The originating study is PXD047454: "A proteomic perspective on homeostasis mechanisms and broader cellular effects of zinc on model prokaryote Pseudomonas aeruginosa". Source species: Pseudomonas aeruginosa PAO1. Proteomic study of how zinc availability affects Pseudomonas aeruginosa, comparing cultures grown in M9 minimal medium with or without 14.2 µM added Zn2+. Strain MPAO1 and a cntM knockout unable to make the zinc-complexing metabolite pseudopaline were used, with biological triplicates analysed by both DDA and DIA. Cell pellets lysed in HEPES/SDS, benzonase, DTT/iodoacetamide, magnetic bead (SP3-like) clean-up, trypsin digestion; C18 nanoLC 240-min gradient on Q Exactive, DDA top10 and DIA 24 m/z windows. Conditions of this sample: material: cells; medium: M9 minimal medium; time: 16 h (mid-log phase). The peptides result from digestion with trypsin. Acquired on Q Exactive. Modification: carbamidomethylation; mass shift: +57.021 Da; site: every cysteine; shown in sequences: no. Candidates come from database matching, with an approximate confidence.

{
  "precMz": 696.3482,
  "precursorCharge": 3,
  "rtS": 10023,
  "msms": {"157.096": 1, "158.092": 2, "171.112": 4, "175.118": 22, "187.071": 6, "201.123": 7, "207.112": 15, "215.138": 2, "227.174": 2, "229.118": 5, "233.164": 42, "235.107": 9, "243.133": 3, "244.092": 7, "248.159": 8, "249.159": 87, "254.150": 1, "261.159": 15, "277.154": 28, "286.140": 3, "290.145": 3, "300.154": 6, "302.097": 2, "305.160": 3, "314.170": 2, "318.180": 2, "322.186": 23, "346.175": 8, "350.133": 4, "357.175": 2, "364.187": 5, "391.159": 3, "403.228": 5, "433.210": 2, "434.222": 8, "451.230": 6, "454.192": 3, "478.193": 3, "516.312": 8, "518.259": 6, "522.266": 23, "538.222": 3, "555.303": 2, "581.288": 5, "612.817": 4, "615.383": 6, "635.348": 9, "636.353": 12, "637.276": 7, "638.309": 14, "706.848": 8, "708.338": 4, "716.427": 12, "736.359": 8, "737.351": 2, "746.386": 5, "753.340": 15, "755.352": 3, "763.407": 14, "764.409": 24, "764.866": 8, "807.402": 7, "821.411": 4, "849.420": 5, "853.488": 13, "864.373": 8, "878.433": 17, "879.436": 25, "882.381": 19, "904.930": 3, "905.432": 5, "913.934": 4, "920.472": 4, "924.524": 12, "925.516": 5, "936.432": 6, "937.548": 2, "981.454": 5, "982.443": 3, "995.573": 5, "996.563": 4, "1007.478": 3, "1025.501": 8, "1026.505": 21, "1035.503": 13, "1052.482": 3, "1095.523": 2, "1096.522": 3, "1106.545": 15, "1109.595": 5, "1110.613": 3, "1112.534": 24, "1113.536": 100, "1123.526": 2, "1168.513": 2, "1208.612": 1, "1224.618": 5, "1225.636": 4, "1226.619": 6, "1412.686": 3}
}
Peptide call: FLEGLDGMDNAAHTVLLDR
Confidence: secure, 99%
Runners-up: nothing close
PTMs: none
Elemental formula: C90H143N25O30S
Calculated monoisotopic mass: 2086.0153 Da
Share of listed intensity explained: 21%
Bonds covered: 13 of 18
Precursor neutral mass: 2086.023 Da
Fragment matches: 233.164 (a2); 175.118 (y1); 261.159 (b2); 853.488 (y7); 924.524 (y8); 716.427 (y6); 706.848 (y13++); 516.312 (y4); 300.154 (int. LEG); 615.383 (y5); 1224.618 (y11); 1109.595 (y10); 905.432 (y17-NH3++); 849.420 (y16++); 403.228 (y3); 913.934 (y17++); 612.817 (y11++); 290.145 (y2); 1412.686 (y13); 904.930 (y17-H2O++); 755.352 (y14-H2O++); 286.140 (int. GLD); 158.092 (y1-NH3); 555.303 (y10++)
Another precursor seems to contribute: VGDEVHVALDAVEDGFGETK (3+), giving 157.096 (b2); 248.159 (y2); 434.222 (y4); 581.288 (y5); 638.309 (y6); 736.359 (b7); 753.340 (y7); 807.402 (b8); 882.381 (y8); 981.454 (y9); 1035.503 (b10); 1052.482 (y10); 1106.545 (b11)